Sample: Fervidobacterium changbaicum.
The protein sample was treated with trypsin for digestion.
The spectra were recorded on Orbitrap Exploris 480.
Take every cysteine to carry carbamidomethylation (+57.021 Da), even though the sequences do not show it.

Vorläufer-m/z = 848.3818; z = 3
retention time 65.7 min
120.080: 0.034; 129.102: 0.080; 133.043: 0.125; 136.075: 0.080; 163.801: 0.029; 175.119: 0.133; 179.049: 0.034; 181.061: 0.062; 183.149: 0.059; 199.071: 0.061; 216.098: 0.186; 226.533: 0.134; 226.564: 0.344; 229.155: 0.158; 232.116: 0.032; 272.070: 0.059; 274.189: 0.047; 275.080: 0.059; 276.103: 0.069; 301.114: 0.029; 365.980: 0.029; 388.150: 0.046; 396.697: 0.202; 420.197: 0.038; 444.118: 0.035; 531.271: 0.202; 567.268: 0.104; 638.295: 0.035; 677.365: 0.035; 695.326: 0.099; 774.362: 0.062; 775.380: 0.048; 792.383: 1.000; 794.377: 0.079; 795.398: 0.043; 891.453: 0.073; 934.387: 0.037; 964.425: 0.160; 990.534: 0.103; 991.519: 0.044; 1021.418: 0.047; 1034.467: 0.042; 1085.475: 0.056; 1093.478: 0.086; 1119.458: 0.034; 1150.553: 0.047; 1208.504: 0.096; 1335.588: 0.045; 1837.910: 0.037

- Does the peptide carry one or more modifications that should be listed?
  No, there is none to report.

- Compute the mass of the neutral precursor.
  2542.124 Da, where the mass equals 3 times (m/z − 1.00728).

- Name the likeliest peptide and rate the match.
  1) SQGDIKYVVCNADEGDPGAFMNR, probability 99%

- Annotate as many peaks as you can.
  imm(F)	120.08
imm(C(cam))	133.04
imm(Y)	136.08
y1+	175.12
b2-NH3+	199.07
b2+	216.10
int(CN)	275.08
int(QGD)	301.11
b4+	388.15
b7++	396.70
y3+	420.20
y4+	567.27
y6+	695.33
b7+	792.38
b8+	891.45
y9+	964.43
b9+	990.53
y10+	1093.48
b21-NH3++	1119.46
b10+	1150.55
y11+	1208.50

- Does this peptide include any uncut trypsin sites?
  1, on the C-terminal side of K6.

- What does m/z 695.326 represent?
  That's y6+ at m/z 695.326, in other words the last 6 residues (GAFMNR), charge 1+.